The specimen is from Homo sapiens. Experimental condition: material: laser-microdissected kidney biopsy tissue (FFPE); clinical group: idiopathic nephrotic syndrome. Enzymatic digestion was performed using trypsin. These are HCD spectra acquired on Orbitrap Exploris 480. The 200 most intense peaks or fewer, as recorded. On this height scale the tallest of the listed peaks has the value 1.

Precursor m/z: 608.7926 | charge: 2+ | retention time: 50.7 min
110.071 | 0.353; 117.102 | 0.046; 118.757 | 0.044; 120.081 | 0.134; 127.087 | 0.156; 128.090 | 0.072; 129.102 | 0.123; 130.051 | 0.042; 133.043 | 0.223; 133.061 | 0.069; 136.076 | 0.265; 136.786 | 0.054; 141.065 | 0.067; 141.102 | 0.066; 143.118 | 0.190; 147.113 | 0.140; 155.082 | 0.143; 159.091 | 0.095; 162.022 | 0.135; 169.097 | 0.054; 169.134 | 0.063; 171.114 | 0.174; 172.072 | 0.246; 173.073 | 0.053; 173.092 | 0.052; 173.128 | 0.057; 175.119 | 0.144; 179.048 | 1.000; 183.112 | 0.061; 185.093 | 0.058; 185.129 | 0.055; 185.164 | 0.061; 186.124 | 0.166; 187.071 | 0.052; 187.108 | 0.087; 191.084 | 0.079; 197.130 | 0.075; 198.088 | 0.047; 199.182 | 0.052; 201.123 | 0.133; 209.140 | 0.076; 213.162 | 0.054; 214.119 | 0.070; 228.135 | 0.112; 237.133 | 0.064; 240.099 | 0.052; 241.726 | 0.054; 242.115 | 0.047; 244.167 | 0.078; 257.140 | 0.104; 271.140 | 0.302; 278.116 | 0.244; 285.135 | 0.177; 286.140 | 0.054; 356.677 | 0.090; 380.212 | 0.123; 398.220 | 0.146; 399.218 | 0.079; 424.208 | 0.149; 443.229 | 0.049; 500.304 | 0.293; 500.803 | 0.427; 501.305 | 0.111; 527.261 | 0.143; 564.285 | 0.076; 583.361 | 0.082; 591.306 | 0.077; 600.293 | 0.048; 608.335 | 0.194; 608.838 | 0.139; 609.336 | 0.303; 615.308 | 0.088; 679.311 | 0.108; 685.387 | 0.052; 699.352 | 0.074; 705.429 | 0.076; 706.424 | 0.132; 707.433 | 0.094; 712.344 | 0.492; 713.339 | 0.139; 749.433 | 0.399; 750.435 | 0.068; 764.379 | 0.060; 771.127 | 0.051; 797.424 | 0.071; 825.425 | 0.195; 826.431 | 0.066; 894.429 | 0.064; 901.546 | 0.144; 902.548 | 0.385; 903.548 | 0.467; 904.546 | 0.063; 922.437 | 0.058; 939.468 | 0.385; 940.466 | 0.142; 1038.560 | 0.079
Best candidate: HFIEQGINVC[+57.0215] (firm)
Formula: C53H81N15O16S
Backbone bonds with an ion: 7 of 9
Organism: Homo sapiens
Neutral mass: 1215.571 Da
Order taken from the database: H1-F2, Q5-G6
Peak identities:
y1: 179.048
b6: 712.344
b8: 939.468
imm H: 110.071
y2: 278.116
imm C(cam): 133.043
b7: 825.425
b2: 285.135
b3: 398.220
b4: 527.261
b8 13C: 940.466
imm F: 120.081
b3-H2O: 380.212
a2: 257.140
b6²⁺: 356.677
b7 13C: 826.431
b8-NH3: 922.437
b2 13C: 286.140